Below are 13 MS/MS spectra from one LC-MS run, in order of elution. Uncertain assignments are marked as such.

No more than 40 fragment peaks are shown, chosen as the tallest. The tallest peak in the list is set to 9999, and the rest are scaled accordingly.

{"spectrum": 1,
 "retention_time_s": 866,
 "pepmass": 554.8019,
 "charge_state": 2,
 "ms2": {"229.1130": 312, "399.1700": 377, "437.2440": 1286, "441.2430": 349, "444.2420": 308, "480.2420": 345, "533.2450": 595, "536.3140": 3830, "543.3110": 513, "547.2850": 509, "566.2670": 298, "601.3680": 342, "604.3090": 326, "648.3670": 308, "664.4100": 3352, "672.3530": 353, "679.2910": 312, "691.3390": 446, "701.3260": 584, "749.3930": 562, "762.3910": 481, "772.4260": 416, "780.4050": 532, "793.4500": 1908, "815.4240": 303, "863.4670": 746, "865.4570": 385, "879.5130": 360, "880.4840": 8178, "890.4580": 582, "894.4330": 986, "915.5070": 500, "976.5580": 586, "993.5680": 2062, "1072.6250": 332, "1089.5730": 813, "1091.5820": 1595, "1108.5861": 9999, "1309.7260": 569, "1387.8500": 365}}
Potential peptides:
1. DLSEKVVYR: 0.99
Formula: C49H81N13O16 | Error: -2.9 ppm | Bond coverage: 6 of 8 | Precursor neutral mass: 1107.589 Da
Explained peaks: 229.1130 b2, 437.2440 y3, 444.2420 internal SEKV, 536.3140 y4, 664.4100 y5, 672.3530 b6, 793.4500 y6, 863.4670 y7-NH3, 880.4840 y7, 993.5680 y8, 1108.5861 precursor

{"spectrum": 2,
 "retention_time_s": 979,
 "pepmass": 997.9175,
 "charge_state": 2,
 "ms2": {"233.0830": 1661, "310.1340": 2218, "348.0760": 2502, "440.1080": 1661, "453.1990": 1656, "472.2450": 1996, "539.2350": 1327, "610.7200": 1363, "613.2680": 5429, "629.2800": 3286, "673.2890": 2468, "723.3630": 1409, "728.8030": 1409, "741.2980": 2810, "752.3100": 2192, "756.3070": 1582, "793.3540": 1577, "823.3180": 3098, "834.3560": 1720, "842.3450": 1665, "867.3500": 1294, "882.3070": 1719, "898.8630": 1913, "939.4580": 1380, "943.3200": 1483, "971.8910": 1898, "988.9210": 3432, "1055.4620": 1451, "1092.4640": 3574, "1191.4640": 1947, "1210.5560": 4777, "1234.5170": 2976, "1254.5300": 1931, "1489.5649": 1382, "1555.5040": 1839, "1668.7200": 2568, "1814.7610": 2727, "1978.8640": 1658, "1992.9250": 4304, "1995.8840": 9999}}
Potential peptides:
1. TGNPTGTYQNGYDSTQQY: 0.60
Precursor neutral mass: 1993.820 Da
Explained peaks: 310.1340 y2, 453.1990 b5-H2O, 539.2350 y4, 629.2800 b7, 741.2980 y6, 988.9210 precursor-H2O²⁺, 1254.5300 b12

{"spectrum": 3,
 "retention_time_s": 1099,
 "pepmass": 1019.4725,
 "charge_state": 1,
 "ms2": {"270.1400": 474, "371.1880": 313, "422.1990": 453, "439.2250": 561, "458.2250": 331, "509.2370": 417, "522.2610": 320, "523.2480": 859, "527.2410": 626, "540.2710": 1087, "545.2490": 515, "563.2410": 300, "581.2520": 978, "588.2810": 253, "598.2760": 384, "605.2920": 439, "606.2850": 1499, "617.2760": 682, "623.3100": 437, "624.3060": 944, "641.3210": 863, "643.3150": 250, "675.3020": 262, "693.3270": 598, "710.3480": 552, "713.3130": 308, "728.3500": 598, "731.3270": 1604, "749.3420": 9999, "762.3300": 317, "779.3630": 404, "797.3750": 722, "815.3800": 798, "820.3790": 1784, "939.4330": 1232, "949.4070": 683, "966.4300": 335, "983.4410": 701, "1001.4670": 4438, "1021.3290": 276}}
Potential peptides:
1. QAAPATTSSW: 0.99
Formula: C44H66N12O16 | Error: -6.6 ppm | Bond coverage: 7 of 9 | Protein: Membrane-associated phosphatidylinositol transfer protein 1 (PITPNM1, O00562) | Organism: Homo sapiens | Precursor neutral mass: 1018.465 Da
Explained peaks: 270.1400 internal PAT, 371.1880 internal PATT, 422.1990 b5-NH3, 439.2250 b5, 458.2250 internal PATTS, 522.2610 b6-H2O, 523.2480 b6-NH3, 540.2710 b6, 545.2490 internal PATTSS, 563.2410 y5-H2O, 581.2520 y5, 623.3100 b7-H2O, 641.3210 b7, 710.3480 b8-H2O, 728.3500 b8, 731.3270 y7-H2O, 749.3420 y7, 797.3750 b9-H2O, 815.3800 b9, 820.3790 y8, 1001.4670 precursor-H2O

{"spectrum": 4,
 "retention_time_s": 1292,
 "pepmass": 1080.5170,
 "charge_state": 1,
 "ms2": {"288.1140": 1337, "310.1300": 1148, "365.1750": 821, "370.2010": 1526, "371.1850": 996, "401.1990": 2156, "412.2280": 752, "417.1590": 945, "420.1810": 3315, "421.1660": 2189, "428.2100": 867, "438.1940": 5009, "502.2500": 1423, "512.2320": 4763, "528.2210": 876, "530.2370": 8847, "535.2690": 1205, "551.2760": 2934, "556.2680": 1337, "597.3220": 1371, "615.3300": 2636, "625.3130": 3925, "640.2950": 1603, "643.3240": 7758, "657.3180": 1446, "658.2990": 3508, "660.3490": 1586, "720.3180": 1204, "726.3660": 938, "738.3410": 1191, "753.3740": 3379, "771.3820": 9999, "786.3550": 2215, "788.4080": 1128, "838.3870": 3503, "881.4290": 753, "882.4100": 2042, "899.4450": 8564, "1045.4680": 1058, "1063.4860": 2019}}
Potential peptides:
1. EITGEIQQY: 0.99
Formula: C47H73N11O18 | Error: -3.5 ppm | Bond coverage: 6 of 8 | Precursor neutral mass: 1079.510 Da
Explained peaks: 288.1140 internal TGE, 370.2010 internal IQQ, 371.1850 internal EIQ, 401.1990 b4, 420.1810 y3-H2O, 428.2100 internal GEIQ, 438.1940 y3, 502.2500 a5, 512.2320 b5-H2O, 530.2370 b5, 551.2760 y4, 615.3300 a6, 625.3130 b6-H2O, 643.3240 b6, 720.3180 y6-NH3, 753.3740 b7-H2O, 771.3820 b7, 838.3870 y7, 881.4290 b8-H2O, 882.4100 b8-NH3, 899.4450 b8, 1063.4860 precursor-NH3

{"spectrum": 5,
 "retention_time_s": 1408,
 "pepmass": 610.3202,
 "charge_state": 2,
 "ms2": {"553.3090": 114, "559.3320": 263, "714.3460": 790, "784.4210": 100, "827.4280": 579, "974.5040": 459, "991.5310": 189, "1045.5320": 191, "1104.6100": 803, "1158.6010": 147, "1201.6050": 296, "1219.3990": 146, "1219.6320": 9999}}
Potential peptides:
1. DIFLGDRVER: 0.90
Formula: C53H86N16O17 | Error: -8.1 ppm | Bond coverage: 4 of 9 | Protein: Lysine-specific demethylase 2B (KDM2B, Q8NHM5) | Organism: Homo sapiens | Precursor neutral mass: 1218.626 Da
Explained peaks: 559.3320 y4, 714.3460 y6-NH3, 827.4280 y7-NH3, 974.5040 y8-NH3, 991.5310 y8, 1045.5320 b9, 1104.6100 y9, 1219.6320 precursor

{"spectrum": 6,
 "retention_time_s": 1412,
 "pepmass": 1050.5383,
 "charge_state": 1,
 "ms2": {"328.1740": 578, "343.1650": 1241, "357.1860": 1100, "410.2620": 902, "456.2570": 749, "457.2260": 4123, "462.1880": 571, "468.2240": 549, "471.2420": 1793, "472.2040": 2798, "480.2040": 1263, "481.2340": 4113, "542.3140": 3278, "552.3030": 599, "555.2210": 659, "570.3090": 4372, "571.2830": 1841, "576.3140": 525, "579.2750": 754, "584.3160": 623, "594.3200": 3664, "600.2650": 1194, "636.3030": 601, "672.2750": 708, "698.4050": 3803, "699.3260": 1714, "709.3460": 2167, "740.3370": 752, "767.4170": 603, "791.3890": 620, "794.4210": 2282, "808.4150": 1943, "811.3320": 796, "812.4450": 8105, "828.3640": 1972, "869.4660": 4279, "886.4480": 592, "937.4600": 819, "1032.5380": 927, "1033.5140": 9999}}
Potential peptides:
1. LEVDLKNGY: 0.99
Formula: C47H75N11O16 | Error: -7.9 ppm | Bond coverage: 8 of 8 | Precursor neutral mass: 1049.531 Da
Explained peaks: 457.2260 b4, 481.2340 y4, 542.3140 a5, 552.3030 b5-H2O, 570.3090 b5, 594.3200 y5, 698.4050 b6, 709.3460 y6, 791.3890 y7-NH3, 808.4150 y7, 812.4450 b7, 869.4660 b8, 937.4600 y8, 1033.5140 precursor-NH3

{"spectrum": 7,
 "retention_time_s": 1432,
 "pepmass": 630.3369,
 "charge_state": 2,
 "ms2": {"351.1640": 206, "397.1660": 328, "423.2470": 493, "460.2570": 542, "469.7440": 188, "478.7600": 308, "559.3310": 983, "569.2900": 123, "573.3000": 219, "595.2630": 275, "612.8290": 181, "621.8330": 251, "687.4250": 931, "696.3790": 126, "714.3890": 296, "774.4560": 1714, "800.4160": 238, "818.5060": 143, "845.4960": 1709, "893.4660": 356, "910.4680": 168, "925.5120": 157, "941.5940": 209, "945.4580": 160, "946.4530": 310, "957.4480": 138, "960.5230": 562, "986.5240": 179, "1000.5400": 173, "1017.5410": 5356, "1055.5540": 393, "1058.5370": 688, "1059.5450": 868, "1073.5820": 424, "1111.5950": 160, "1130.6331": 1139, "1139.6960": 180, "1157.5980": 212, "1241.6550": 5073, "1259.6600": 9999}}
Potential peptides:
1. EIGDASKVRVW: 0.99
Formula: C56H90N16O17 | Error: -6.1 ppm | Bond coverage: 10 of 10 | Protein: Filamin-C (FLNC, Q14315) | Organism: Homo sapiens | Precursor neutral mass: 1258.659 Da
Explained peaks: 397.1660 b4-H2O, 423.2470 y7²⁺, 460.2570 y3, 469.7440 b9-H2O²⁺, 478.7600 b9²⁺, 559.3310 y4, 621.8330 precursor-NH3²⁺, 687.4250 y5, 774.4560 y6, 800.4160 b8, 845.4960 y7, 960.5230 y8, 1017.5410 y9, 1055.5540 b10, 1130.6331 y10, 1259.6600 precursor

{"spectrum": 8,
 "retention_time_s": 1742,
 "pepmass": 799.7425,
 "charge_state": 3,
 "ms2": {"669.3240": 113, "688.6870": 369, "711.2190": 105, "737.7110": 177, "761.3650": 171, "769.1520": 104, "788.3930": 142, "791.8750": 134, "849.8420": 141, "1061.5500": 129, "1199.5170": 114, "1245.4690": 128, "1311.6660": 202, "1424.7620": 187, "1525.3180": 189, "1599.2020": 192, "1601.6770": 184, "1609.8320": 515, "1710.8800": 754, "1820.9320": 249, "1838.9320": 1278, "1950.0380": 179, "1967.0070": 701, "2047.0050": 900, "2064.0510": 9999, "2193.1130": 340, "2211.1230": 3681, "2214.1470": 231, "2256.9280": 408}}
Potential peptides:
1. SVFPQQTGQLAELQPQDRAGAR: 0.90
Formula: C102H165N33O34 | Error: -5.8 ppm | Bond coverage: 8 of 21 | Protein: Hepcidin (HAMP, P81172) | Organism: Homo sapiens | Precursor neutral mass: 2396.206 Da
Explained peaks: 669.3240 b6-H2O, 688.6870 y19³⁺, 737.7110 y20³⁺, 788.3930 b7, 1311.6660 y12, 1424.7620 y13, 1609.8320 y15, 1710.8800 y16, 1820.9320 y17-H2O, 1838.9320 y17, 1967.0070 y18, 2047.0050 y19-NH3, 2064.0510 y19, 2193.1130 y20-H2O, 2211.1230 y20

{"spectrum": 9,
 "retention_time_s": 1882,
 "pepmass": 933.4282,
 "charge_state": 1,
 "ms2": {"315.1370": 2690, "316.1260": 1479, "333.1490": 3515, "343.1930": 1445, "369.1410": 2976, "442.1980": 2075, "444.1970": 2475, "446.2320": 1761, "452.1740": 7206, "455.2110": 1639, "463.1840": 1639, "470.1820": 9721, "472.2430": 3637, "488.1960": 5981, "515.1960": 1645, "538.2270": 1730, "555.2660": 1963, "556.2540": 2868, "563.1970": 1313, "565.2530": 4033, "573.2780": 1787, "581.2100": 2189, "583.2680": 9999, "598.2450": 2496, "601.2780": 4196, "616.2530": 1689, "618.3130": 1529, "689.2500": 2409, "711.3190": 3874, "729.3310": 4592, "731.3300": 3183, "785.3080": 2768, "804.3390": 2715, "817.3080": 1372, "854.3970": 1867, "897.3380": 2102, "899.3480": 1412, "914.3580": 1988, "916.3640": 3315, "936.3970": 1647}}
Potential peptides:
1. EEGATIQW: 0.99
Formula: C41H60N10O15 | Error: -3.3 ppm | Bond coverage: 4 of 7 | Protein: Probable ATP-dependent RNA helicase DDX52 (DDX52, Q9Y2R4) | Organism: Homo sapiens | Precursor neutral mass: 932.421 Da
Explained peaks: 315.1370 y2-H2O, 333.1490 y2, 343.1930 internal TIQ, 369.1410 b4-H2O, 446.2320 y3, 470.1820 b5-H2O, 488.1960 b5, 573.2780 a6, 583.2680 b6-H2O, 601.2780 b6, 618.3130 y5, 711.3190 b7-H2O, 729.3310 b7, 916.3640 precursor-NH3

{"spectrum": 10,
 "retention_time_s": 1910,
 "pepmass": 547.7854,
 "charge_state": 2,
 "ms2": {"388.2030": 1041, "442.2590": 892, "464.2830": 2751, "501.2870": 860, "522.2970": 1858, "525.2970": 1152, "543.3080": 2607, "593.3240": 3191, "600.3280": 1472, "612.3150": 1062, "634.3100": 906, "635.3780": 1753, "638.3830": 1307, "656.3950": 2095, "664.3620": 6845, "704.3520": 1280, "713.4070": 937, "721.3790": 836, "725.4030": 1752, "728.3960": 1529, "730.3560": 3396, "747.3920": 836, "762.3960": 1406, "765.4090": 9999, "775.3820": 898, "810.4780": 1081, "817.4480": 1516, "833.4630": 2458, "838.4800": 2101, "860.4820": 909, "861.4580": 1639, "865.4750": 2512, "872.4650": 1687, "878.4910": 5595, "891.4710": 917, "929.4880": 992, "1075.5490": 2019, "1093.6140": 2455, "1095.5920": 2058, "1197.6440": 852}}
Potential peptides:
1. SELTAEKLGF: 0.99
Formula: C49H79N11O17 | Error: -8.5 ppm | Bond coverage: 7 of 9 | Protein: T-complex protein 1 subunit epsilon (CCT5, P48643) | Organism: Homo sapiens | Precursor neutral mass: 1093.556 Da
Explained peaks: 442.2590 internal AEKL, 464.2830 y4, 593.3240 y5, 664.3620 y6, 747.3920 y7-H2O, 765.4090 y7, 860.4820 y8-H2O, 861.4580 y8-NH3, 872.4650 b8, 878.4910 y8, 929.4880 b9

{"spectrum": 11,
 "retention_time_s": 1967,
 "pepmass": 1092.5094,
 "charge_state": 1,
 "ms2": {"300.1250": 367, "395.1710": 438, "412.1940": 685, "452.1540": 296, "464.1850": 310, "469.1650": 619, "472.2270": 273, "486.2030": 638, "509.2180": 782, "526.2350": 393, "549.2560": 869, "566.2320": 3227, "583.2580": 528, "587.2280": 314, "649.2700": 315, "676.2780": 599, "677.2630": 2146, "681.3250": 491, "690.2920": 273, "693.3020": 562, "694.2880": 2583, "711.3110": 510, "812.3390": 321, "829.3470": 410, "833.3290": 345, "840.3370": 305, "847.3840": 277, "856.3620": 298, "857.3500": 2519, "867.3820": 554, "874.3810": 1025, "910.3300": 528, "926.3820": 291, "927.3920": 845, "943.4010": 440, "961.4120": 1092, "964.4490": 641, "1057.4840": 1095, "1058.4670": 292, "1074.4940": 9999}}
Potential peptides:
1. QPWNGQYSL: 0.99
Formula: C50H69N13O15 | Error: -1.4 ppm | Bond coverage: 8 of 8 | Protein: WD repeat-containing protein 11 (WDR11, Q9BZH6) | Organism: Homo sapiens | Precursor neutral mass: 1091.502 Da
Explained peaks: 300.1250 internal NGQ, 412.1940 b3, 486.2030 internal WNGQ, 509.2180 b4-NH3, 526.2350 b4, 549.2560 y5-H2O, 566.2320 b5-NH3, 583.2580 b5, 681.3250 y6, 693.3020 b6-H2O, 694.2880 b6-NH3, 711.3110 b6, 856.3620 b7-H2O, 857.3500 b7-NH3, 867.3820 y7, 874.3810 b7, 943.4010 b8-H2O, 961.4120 b8, 964.4490 y8, 1074.4940 precursor-H2O

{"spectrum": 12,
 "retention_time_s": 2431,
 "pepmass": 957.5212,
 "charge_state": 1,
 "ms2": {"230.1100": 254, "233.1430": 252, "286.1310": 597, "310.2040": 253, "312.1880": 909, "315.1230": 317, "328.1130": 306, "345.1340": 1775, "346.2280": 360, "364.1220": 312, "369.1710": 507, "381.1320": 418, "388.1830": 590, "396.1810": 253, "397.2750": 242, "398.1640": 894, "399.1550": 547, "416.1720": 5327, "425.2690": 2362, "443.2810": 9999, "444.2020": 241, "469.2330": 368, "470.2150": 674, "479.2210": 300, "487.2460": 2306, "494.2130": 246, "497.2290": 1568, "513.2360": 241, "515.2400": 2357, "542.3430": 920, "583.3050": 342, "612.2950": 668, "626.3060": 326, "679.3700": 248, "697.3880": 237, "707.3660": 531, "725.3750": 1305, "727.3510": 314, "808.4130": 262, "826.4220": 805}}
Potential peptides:
1. TQDAVPLTL: 0.99
Formula: C42H72N10O15 | Error: -4.1 ppm | Bond coverage: 7 of 8 | Protein: Fumarate hydratase, mitochondrial (FH, P07954) | Organism: Homo sapiens | Precursor neutral mass: 956.514 Da
Explained peaks: 230.1100 b2, 233.1430 y2, 286.1310 internal DAV, 310.2040 internal VPL, 312.1880 internal PLT, 315.1230 internal QDA, 345.1340 b3, 346.2280 y3, 388.1830 a4, 398.1640 b4-H2O, 416.1720 b4, 425.2690 y4-H2O, 443.2810 y4, 487.2460 a5, 497.2290 b5-H2O, 515.2400 b5, 542.3430 y5, 612.2950 b6, 697.3880 a7, 707.3660 b7-H2O, 725.3750 b7, 808.4130 b8-H2O, 826.4220 b8

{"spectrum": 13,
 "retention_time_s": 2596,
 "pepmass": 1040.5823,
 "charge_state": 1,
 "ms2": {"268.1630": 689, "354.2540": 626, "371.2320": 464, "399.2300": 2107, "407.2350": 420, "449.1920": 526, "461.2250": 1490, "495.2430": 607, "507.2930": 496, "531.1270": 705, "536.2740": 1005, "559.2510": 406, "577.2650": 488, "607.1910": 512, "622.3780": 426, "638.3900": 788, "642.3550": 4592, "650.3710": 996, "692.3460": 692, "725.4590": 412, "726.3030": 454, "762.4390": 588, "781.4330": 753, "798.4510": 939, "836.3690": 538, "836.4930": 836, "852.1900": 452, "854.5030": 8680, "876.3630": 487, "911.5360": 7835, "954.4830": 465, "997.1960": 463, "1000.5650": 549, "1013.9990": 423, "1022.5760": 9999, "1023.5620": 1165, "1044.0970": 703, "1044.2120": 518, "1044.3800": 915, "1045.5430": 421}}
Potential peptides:
1. ELRPGLIGW: 0.95
Formula: C49H77N13O12 | Error: -6.2 ppm | Bond coverage: 4 of 8 | Precursor neutral mass: 1039.575 Da
Explained peaks: 268.1630 internal PGL, 371.2320 a3, 399.2300 b3, 536.2740 b5-NH3, 642.3550 y6, 762.4390 b7-NH3, 781.4330 y7-NH3, 798.4510 y7, 836.4930 b8, 911.5360 y8, 1022.5760 precursor-H2O, 1023.5620 precursor-NH3

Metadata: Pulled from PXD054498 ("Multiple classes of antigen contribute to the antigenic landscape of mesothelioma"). Sample origin: Homo sapiens. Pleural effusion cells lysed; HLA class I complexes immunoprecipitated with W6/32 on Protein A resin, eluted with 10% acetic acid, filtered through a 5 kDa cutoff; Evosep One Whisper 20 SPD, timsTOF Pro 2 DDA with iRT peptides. No digest: the peptides were measured without adding a protease. Spectra from Bruker Daltonics timsTOF series.